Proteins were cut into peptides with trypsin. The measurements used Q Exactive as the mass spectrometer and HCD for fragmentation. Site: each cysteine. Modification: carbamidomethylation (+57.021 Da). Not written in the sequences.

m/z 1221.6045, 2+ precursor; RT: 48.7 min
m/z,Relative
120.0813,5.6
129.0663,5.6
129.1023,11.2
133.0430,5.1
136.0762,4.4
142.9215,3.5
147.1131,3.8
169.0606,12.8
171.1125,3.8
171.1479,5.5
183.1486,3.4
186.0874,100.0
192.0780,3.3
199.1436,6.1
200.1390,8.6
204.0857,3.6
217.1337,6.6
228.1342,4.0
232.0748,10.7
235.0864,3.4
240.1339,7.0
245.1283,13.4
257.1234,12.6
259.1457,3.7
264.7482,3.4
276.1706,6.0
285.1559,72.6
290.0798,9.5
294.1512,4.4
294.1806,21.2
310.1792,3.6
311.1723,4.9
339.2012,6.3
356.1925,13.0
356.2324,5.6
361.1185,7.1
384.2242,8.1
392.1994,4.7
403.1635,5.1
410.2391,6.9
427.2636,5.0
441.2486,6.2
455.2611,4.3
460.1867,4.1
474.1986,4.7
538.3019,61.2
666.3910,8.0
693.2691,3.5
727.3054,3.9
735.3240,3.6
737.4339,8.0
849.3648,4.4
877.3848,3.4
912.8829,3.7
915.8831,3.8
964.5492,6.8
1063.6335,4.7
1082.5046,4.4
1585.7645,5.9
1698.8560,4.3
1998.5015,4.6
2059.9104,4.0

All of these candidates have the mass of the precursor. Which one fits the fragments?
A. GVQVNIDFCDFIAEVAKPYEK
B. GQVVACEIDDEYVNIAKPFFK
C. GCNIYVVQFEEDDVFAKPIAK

B

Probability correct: 0.99
Ions assigned: {"120.0813": "imm(F)", "129.1023": "y1-H2O", "133.0430": "imm(C(cam))", "136.0762": "imm(Y)", "147.1131": "y1", "169.0606": "b2-NH3", "171.1125": "int(VA)", "171.1479": "int(VV-CO)", "186.0874": "b2", "199.1436": "int(VV)", "200.1390": "int(AK)", "217.1337": "int(PF-CO)", "228.1342": "int(QV)", "232.0748": "int(AC)", "245.1283": "int(PF)", "276.1706": "y2-H2O", "285.1559": "b3", "290.0798": "int(CE)", "294.1806": "y2", "361.1185": "int(ACE)", "384.2242": "b4", "392.1994": "int(PFF)", "403.1635": "int(CEI)", "427.2636": "a5", "441.2486": "y3", "455.2611": "b5", "460.1867": "int(VACE)", "474.1986": "int(ACEI)", "538.3019": "y4", "666.3910": "y5", "727.3054": "b7-NH3", "737.4339": "y6", "1063.6335": "y9", "1698.8560": "y14"}